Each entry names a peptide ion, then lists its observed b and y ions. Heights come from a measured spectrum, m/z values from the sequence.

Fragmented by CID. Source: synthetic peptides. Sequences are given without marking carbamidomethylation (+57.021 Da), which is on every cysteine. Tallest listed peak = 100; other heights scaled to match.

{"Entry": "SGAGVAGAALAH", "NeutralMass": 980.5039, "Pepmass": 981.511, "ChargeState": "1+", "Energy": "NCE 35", "mz": [340.198,411.235,443.225,482.272,539.294,571.283,610.331,642.321,709.399,755.405,766.421,826.442,837.458,894.479], "h": [9,15,3,12,25,10,28,39,19,70,21,100,12,4], "ion": ["y3","y4","b6","y5","y6","b8","y7","b9","y8","b10","y9","b11","y10","y11"]}

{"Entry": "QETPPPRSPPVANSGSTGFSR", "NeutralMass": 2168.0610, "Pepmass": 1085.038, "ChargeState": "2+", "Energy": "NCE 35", "mz": [798.374,806.416,808.911,857.437,893.448,905.963,912.417,956.487,983.454,1021.008,1179.575,1276.628,1363.660], "h": [6,6,3,6,10,74,6,100,6,6,3,39,19], "ion": ["y8","b7","y16(2+)","y17(2+)","b8","y18(2+)","y9","y19(2+)","y10","y20(2+)","y12","y13","y14"]}

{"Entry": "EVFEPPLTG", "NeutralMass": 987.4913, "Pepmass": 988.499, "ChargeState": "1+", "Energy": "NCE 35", "mz": [387.224,484.277,602.282,613.319,760.388,812.419,913.467], "h": [2,100,2,6,8,25,75], "ion": ["y4","y5","b5","y6","y7","b7","b8"]}

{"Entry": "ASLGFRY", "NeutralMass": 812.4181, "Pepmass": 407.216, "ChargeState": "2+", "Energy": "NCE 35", "mz": [159.076,182.081,272.160,316.679,328.182,329.182,338.182,371.698,476.250,485.251,542.272,632.352,655.356,742.388], "h": [17,9,6,3,58,27,4,7,2,23,100,11,60,5], "ion": ["b2","y1","b3","b6(2+)","y5(2+)","b4","y2","y6(2+)","b5","y3","y4","b6","y5","y6"]}

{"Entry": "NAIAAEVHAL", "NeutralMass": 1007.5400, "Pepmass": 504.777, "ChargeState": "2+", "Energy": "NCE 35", "mz": [186.087,203.139,299.171,320.177,340.198,370.208,403.711,412.237,439.266,441.246,447.756,568.309,570.288,639.346,669.357,710.383,806.416,823.467,877.453,894.504], "h": [8,1,48,2,7,13,4,8,18,9,26,11,5,26,5,100,4,32,3,2], "ion": ["b2","y2","b3","y6(2+)","y3","b4","b8(2+)","y8(2+)","y4","b5","y9(2+)","y5","b6","y6","b7","y7","b8","y8","b9","y9"]}

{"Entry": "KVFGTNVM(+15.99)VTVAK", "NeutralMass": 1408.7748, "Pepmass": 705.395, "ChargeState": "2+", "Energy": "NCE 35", "mz": [218.150,228.171,317.218,375.239,418.266,517.334,533.308,547.289,591.813,632.342,641.347,647.351,664.370,746.420,763.438,877.481,893.455,978.529,992.523,1035.550,1093.571,1182.619,1192.639,1263.677,1281.687], "h": [10,10,5,10,14,10,10,10,14,10,24,10,52,10,10,14,10,14,14,48,10,100,29,29,38], "ion": ["y2","b2","y3","b3","y4","y5","b5","b10(2+)","y11(2+)","b12(2+)","y12(2+)","b6","y6","b7","y7","y8","b8","y9","b9","y10","b10","y11","b11","b12","y12"]}

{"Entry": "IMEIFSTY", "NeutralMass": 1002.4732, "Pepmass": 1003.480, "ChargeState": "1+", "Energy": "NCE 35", "mz": [370.161,374.174,487.258,517.229,630.313,634.327,721.359,759.356,822.407], "h": [3,49,27,22,20,100,34,22,76], "ion": ["y3","b3","b4","y4","y5","b5","b6","y6","b7"]}